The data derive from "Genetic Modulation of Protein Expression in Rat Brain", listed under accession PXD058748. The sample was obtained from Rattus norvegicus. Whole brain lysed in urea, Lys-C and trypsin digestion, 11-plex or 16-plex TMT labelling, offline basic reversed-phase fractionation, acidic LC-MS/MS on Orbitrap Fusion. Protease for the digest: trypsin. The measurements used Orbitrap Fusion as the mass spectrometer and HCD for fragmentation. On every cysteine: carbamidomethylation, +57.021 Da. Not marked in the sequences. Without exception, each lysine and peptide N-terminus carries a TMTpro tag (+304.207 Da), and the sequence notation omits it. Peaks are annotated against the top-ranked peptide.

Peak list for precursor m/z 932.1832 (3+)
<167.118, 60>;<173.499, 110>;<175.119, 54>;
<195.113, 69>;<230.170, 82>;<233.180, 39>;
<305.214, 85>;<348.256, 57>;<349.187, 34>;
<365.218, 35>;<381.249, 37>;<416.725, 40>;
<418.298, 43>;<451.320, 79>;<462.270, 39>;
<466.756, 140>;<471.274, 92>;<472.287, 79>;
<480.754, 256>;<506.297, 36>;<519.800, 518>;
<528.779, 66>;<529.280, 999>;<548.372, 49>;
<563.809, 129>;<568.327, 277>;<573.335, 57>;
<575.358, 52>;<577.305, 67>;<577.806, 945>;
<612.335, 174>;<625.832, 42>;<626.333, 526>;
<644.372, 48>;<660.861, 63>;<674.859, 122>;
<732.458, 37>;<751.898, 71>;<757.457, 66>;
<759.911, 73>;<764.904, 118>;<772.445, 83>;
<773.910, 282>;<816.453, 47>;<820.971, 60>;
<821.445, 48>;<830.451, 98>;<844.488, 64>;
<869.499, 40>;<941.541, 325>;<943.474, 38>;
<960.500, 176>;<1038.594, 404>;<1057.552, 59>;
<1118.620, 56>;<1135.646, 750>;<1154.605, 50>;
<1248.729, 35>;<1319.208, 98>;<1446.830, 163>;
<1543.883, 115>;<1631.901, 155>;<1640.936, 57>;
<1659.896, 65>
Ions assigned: y1 = 175.119, y4 = 472.287, y5 = 573.335, y6 = 644.372, y7 = 757.457, y8 = 844.488, y9 = 941.541, y9²⁺ = 471.274, y10 = 1038.594, y10²⁺ = 519.800, y11 = 1135.646, y11²⁺ = 568.327, y12 = 1248.729, y14 = 1446.830, y15 = 1543.883, y15²⁺ = 772.445, y16 = 1640.936, y16²⁺ = 820.971, y17²⁺ = 869.499, b2 = 575.358, b4²⁺ = 416.725, b5 = 960.500, b5²⁺ = 480.754, b6 = 1057.552, b6²⁺ = 529.280, b7 = 1154.605, b7²⁺ = 577.806, b8²⁺ = 626.333, b9²⁺ = 674.859, b11²⁺ = 773.910, b12 = 1659.896, b12²⁺ = 830.451, y9-H2O²⁺ = 462.270, y11-NH3 = 1118.620, b5-NH3 = 943.474, b11-H2O²⁺ = 764.904, b12-H2O²⁺ = 821.445, a12 = 1631.901, int(PP-CO) = 167.118, int(PP) = 195.113, int(PPPTL) = 506.297, cleaved tag = 305.214
Assignment: NRPCQPPPPPTLPPPSLATPLSR
Est. probability: 0.99
Mods: only the fixed ones
Monoisotopic mass: 2793.5284 Da
Share of listed intensity explained: 83%
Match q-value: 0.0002
Protein: F-box/LRR-repeat protein 16 (Fbxl16, Q5MJ12)
Location: 44-66
Precursor neutral mass: 2793.528 Da
Residues the ladder does not order: N1-R2, P3-C4, P10-T11, P20-S22